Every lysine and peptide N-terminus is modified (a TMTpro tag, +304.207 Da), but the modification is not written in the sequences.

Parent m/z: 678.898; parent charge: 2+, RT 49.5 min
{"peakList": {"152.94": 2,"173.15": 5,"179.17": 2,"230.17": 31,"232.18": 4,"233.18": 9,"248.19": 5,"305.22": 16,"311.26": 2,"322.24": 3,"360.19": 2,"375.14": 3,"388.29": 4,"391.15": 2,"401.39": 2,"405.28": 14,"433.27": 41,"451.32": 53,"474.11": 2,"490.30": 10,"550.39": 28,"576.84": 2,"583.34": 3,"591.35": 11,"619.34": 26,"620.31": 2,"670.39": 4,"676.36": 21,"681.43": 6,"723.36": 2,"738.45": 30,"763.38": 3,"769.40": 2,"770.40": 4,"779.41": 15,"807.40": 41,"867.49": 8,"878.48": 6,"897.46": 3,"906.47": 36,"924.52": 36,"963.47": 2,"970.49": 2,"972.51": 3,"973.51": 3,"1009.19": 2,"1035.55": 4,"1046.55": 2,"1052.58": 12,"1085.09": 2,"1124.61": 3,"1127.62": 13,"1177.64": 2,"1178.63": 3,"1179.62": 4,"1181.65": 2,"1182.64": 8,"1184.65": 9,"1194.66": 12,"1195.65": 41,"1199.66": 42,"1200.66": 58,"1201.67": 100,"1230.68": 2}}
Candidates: {"QGEGMVK": "99%"}
Modified residues: only the fixed ones
Theoretical neutral mass: 1355.7728 Da
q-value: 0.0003
From protein: Ferrochelatase, mitochondrial (Fech, P22315)
Measured neutral mass: 1355.781 Da
Assignments: {"y1": 451.32, "y2": 550.39, "y3": 681.43, "y4": 738.45, "y5": 867.49, "y6": 924.52, "b1": 433.27, "b2": 490.30, "b3": 619.34, "b4": 676.36, "b5": 807.40, "b6": 906.47, "a1": 405.28, "a3": 591.35, "a5": 779.41, "a6": 878.48, "int(GEGM)": 375.14, "cleaved tag": 305.22}

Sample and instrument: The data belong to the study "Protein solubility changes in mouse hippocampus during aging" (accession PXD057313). The sample originates from Mus musculus. Sample details: run type: fraction series; material: hippocampus; fraction: 40. Digestion was done with trypsin. Instrument: Orbitrap Exploris 480 (fragmentation by HCD).